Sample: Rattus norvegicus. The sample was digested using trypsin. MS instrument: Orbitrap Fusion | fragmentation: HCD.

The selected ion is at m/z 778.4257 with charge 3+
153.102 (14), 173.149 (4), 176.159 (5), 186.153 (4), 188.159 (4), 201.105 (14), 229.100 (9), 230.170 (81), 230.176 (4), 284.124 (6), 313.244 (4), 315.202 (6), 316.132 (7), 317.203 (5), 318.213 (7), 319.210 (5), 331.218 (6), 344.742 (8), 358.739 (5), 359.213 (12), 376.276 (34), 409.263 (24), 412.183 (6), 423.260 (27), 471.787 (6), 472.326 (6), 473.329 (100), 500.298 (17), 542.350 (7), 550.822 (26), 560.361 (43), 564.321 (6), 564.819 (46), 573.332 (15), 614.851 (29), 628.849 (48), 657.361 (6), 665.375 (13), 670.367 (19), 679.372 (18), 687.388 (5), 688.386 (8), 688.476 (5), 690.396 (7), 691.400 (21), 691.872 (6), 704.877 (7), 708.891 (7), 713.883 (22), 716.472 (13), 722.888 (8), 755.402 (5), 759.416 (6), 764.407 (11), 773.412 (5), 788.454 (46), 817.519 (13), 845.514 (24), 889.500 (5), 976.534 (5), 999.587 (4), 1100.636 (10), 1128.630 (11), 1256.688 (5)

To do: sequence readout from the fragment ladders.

The uncharged mass of the precursor at m/z 778.4257 (3+) is 2332.255 Da.

Here is the y series, read from the C-terminus and starting from water plus a proton (19.018):
y1 376.276: +357.258 = K(+229.16)
y2 473.329: +97.053 = P
y3 560.361: +87.032 = S
y4 691.400: +131.039 = M
y5 788.454: +97.054 = P
y6 889.500: +101.046 = T
y7 976.534: +87.034 = S
The gap from the last y ion to the whole peptide (MH+) is 1356.73, which corresponds to a gap, not read here

b ladder (N-terminus first), start = proton (1.007):
b1 359.213: +358.206 = E with the terminal +229.16
b2 716.472: +357.259 = K(+229.16)
b3 845.514: +129.042 = E
b5 999.587: +154.073 = a gap that fits G + P (order open)
b6 1128.630: +129.043 = E
b7 1256.688: +128.058 = Q

b 1256.688 plus y 976.534 differs from the neutral mass plus two protons by 101.05 = T

Combined: [TMT6plex]-EK[TMT6plex]E[gap 154.073]EQTSTPMSPK[TMT6plex]. These steps give only the mass of each gap.

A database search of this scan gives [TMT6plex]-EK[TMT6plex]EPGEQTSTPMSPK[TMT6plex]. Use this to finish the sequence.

The gap of 154.073 is PG, calculated 154.074.
Its calculated mass is 2332.255 Da, and the precursor gives 2332.255.

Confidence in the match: very strong
Assigned peaks: internal PM-CO = 201.105, internal PM = 229.100, intact tag = 230.170, internal EPG = 284.124, internal PMS = 316.132, a1 = 331.218, b2++ = 358.739, b1 = 359.213, y1 = 376.276, internal PGEQ = 412.183, b3++ = 423.260, b4++ = 471.787, y2 = 473.329, b5++ = 500.298, y3-H2O = 542.350, y3 = 560.361, b6++ = 564.819, b7++ = 628.849, b8-H2O++ = 670.367, b8++ = 679.372, a2 = 688.476, y4 = 691.400, b9-H2O++ = 713.883, b2 = 716.472, b9++ = 722.888, b10-H2O++ = 764.407, b10++ = 773.412, y5 = 788.454, a3 = 817.519, b3 = 845.514, y6 = 889.500, y7 = 976.534, b5 = 999.587, a6 = 1100.636, b6 = 1128.630, b7 = 1256.688